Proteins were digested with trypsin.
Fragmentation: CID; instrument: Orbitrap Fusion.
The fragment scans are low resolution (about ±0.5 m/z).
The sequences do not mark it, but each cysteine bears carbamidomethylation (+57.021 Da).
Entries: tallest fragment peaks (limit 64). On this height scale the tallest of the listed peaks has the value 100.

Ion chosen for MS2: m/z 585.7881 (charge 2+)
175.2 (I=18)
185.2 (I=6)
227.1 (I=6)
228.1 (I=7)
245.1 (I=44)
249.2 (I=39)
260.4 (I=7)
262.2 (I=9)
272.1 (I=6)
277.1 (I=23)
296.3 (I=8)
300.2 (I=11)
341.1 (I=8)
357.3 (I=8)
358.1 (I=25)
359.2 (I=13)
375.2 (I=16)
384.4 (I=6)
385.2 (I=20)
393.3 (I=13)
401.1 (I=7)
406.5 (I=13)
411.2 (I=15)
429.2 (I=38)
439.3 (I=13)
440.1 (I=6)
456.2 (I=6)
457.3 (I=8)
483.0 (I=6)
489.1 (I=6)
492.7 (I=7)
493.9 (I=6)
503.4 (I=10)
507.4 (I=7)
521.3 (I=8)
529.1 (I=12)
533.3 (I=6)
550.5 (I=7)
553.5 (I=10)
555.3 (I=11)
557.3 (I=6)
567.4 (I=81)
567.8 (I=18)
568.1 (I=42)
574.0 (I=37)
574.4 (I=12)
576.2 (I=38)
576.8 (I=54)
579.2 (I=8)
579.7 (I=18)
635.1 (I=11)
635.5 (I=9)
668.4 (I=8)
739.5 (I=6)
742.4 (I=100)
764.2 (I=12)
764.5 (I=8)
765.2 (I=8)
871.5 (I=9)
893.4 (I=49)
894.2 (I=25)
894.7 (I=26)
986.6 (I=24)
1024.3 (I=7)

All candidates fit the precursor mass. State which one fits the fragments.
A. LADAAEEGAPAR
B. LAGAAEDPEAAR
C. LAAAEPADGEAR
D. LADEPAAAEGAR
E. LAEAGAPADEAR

D, sequence LADEPAAAEGAR. Matched b and y ions: 8 for A, 7 for B, 10 for C, 13 for D and 9 for E.

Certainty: 99%
Assigned peaks:
y1: 175.2
b2: 185.2
y2-H2O: 228.1
a3: 272.1
b3: 300.2
a4: 401.1
b4-H2O: 411.2
b4: 429.2
y10^2: 493.9
y5: 503.4
y6-NH3: 557.3
y6: 574.0
precursor-H2O^2: 576.8
b6-H2O: 579.2
b7: 668.4
b8: 739.5
y8: 742.4
y9: 871.5
y10: 986.6